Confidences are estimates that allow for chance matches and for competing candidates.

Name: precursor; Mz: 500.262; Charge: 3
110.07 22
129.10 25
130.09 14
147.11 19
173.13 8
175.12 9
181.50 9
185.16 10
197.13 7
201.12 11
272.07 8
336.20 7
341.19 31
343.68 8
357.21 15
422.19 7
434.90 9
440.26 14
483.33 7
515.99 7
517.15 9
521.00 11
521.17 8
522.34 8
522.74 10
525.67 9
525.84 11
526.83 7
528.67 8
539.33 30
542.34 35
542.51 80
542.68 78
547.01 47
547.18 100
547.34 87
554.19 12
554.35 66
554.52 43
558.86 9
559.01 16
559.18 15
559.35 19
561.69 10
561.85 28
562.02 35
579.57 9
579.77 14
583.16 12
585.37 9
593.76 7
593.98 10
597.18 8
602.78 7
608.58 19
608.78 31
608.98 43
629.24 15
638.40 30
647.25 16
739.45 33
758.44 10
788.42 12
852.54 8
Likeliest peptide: QC[Carbamidomethyl]ATGELTVVVHGK
Confidence: 99%
Calculated monoisotopic mass: 1497.7610 Da; Measured neutral mass: 1497.764 Da; Order not fixed by the main ion series: Q1-E6, H12-G13
Ions assigned:
y1	147.11
y3	341.19
y4	440.26
y5	539.33
y6	638.40
y7	739.45
y8	852.54
b6	647.25
y1-H2O	129.10
y1-NH3	130.09
b2-NH3	272.07
b6-H2O	629.24
immonium H	110.07

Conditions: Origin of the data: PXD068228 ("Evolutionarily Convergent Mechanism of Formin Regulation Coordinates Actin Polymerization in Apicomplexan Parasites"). Origin (species): Toxoplasma gondii ME49. Recorded for this sample: strain: ME49; extract: in-gel tryptic digest. Enzymatic digestion was performed using trypsin. MS/MS acquired on Orbitrap Eclipse.